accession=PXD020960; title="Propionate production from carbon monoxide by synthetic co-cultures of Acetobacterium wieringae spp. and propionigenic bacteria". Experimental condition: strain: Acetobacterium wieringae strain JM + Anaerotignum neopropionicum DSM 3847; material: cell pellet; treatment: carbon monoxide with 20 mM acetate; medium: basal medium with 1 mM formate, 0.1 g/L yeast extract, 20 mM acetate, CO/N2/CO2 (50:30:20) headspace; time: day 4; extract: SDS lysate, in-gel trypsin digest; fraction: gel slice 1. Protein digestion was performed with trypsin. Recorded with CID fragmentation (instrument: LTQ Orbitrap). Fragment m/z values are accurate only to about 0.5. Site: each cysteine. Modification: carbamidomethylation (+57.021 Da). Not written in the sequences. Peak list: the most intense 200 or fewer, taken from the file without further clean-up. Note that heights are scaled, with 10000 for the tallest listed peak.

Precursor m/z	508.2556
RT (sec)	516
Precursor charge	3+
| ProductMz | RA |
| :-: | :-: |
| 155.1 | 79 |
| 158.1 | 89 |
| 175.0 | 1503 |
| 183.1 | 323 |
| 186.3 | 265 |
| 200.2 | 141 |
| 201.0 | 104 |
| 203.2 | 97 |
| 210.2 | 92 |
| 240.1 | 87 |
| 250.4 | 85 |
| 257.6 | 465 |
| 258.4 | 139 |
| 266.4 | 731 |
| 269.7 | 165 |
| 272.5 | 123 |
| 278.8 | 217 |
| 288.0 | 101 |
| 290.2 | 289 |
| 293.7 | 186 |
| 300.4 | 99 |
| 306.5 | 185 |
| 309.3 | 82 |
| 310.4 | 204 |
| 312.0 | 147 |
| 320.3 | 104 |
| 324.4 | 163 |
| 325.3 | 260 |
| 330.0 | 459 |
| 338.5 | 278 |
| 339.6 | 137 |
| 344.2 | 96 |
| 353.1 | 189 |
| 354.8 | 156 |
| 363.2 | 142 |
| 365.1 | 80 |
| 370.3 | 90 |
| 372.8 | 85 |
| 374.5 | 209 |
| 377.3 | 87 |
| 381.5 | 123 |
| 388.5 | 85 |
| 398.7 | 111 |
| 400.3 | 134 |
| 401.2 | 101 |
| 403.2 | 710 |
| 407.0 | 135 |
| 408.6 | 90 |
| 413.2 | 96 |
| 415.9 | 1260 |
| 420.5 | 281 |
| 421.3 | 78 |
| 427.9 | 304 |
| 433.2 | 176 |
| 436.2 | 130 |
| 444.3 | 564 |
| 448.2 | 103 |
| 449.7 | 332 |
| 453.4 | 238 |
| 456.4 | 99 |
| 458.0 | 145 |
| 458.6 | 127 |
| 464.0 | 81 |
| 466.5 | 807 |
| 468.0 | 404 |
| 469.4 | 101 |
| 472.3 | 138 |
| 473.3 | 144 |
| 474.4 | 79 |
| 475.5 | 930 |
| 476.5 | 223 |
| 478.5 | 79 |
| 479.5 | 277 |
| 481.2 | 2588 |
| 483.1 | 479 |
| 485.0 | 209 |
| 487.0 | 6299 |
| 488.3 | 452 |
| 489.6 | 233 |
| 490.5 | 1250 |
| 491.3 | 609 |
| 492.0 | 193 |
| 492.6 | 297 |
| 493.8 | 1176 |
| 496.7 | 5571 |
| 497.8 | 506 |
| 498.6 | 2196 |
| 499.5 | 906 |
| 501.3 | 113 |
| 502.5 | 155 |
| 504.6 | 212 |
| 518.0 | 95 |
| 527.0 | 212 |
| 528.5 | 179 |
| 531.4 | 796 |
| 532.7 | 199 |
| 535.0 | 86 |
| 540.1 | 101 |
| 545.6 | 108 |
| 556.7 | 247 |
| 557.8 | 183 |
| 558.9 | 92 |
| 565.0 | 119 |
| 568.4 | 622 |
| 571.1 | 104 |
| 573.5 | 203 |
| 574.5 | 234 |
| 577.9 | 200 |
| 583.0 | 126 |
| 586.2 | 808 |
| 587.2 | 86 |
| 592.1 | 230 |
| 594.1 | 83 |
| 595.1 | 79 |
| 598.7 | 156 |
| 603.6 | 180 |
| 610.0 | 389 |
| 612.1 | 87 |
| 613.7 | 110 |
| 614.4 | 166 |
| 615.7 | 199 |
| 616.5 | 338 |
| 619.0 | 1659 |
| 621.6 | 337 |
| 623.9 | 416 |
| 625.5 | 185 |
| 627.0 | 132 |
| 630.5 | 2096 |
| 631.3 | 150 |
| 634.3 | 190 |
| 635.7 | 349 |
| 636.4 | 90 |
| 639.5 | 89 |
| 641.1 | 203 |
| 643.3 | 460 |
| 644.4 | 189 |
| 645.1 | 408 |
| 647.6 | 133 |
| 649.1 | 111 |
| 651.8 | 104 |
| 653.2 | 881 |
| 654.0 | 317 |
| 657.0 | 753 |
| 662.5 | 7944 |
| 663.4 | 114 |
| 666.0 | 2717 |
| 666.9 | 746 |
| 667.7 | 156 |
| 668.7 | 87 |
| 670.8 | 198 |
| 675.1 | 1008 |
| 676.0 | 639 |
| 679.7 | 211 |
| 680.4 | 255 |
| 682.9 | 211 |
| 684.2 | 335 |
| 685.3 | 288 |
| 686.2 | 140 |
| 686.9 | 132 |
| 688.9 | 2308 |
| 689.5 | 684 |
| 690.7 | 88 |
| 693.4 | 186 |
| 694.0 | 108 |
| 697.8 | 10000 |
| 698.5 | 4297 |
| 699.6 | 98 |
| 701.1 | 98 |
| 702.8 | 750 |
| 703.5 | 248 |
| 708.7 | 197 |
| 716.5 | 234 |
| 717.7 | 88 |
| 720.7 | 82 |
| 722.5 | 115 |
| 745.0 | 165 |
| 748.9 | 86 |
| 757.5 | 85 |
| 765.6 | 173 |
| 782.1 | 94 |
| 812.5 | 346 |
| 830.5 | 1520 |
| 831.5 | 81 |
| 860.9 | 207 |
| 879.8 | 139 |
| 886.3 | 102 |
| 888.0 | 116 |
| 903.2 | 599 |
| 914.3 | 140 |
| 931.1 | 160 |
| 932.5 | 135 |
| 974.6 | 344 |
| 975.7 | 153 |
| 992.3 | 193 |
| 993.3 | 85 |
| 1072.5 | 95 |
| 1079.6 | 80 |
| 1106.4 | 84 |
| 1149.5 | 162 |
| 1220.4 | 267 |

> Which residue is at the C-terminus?
Residue: arginine (R).

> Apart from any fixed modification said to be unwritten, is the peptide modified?
Yes, it has oxidation on M6.

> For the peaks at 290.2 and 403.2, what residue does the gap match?
They sit 113.0 apart, and that matches leucine or isoleucine (L/I) (residue mass 113.1).

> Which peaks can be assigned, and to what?
y1 +R: 175.0
y2 +D: 290.2
y3 +I: 403.2
y7: 830.5
y7++: 415.9
y8++ +T: 466.5
y10++ +GM(+15.99): 568.4
y11++ +T: 619.0
y12++ +S: 662.5
y13++ +A: 697.8
b10++: 496.7
b13++ +KID: 675.1
y13-H2O++: 688.9
b13-H2O++: 666.0
y7 13C: 831.5

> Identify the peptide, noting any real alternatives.
KASTGM(+15.99)TPSDKIDR (99%)